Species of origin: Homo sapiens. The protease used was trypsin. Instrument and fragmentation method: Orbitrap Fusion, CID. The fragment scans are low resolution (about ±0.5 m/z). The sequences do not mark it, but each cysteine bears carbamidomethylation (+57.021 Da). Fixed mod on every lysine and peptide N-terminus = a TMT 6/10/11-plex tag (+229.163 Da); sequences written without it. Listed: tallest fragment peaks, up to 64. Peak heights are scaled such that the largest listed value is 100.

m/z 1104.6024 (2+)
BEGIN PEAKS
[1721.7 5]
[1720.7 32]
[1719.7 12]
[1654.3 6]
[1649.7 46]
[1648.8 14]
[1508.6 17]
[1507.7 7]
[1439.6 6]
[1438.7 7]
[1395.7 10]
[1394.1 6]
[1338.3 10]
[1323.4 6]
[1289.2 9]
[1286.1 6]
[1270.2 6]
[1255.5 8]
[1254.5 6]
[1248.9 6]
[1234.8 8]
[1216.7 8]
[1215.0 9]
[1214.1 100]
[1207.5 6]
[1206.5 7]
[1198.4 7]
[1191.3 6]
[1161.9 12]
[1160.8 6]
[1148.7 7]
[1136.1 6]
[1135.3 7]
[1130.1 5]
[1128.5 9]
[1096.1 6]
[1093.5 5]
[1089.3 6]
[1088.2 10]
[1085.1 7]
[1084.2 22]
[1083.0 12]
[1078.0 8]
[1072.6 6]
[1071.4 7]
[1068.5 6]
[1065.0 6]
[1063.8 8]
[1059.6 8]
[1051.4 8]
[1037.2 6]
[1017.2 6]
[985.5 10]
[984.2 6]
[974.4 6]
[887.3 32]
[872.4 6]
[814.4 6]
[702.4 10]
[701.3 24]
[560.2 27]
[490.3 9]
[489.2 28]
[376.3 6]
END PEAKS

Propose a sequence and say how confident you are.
{"STAAPLTMTMCLPDLK": 0.90}

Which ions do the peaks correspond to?
376.3 [y1] | 489.2 [b3 or y2] | 560.2 [b4] | 701.3 [y4] | 702.4 [y4 iso1] | 814.4 [y5] | 974.4 [y6] | 1438.7 [y10] | 1439.6 [y10 iso1] | 1507.7 [b12] | 1648.8 [y12] | 1719.7 [b14 or y13]